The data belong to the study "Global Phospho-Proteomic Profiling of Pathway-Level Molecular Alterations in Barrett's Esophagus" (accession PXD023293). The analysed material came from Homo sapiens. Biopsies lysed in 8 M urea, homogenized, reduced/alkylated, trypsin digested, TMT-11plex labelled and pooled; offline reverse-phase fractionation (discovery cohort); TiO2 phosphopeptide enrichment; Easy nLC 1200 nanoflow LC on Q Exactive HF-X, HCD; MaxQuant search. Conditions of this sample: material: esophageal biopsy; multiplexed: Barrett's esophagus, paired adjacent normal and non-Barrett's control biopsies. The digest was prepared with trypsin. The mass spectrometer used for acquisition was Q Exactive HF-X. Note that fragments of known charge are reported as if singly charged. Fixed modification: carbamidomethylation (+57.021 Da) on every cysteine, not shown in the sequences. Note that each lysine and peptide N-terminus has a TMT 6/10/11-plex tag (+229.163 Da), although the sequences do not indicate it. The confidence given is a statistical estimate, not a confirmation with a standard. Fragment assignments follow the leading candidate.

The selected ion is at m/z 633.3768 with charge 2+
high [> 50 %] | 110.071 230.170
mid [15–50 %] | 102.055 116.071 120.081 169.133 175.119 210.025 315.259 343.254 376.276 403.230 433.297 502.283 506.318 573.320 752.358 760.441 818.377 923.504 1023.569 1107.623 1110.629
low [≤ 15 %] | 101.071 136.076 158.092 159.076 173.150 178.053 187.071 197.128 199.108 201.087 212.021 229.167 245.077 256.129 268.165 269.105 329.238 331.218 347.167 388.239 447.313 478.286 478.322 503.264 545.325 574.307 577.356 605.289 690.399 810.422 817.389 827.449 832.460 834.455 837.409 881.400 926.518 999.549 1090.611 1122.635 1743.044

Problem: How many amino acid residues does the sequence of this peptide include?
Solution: Residue count: 7.

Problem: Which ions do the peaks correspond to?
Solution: 376.276 y1 +K | 447.313 y2 +A | 760.441 y5 +PSE | 923.504 y6 +Y | 343.254 b1 +L | 506.318 b2 +Y | 690.399 b4 +PS | 315.259 a1 | 478.322 a2 | 102.055 imm. E | 136.076 imm. Y | 230.170 intact tag

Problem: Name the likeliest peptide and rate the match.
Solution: LYPSEAK [confident, 98%]

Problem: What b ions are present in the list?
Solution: b1, b2 and b4.

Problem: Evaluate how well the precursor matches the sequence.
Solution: Theoretical m/z = 633.3789, thus error = -3.3 ppm.